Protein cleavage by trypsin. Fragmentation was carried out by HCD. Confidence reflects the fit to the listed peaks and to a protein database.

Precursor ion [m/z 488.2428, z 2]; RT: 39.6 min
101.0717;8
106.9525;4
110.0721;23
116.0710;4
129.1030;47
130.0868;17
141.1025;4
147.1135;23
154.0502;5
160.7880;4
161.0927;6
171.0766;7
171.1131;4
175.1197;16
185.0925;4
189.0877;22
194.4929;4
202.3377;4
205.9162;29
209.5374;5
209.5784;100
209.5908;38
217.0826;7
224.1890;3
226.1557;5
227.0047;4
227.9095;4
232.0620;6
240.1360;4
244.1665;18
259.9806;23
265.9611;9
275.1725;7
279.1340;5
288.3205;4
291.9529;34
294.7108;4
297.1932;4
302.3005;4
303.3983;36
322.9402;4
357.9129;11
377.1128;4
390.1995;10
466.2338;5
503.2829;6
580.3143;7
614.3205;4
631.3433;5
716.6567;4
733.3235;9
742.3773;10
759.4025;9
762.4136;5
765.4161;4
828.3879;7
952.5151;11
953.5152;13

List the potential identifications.
1. SEQQLDGAK, probability 99%

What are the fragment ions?
  101.0717 imm Q
  129.1030 y1-H2O
  130.0868 y1-NH3
  147.1135 y1
  189.0877 a2
  217.0826 b2
  275.1725 y3
  390.1995 y4
  503.2829 y5
  614.3205 y6-NH3
  631.3433 y6
  742.3773 y7-NH3
  759.4025 y7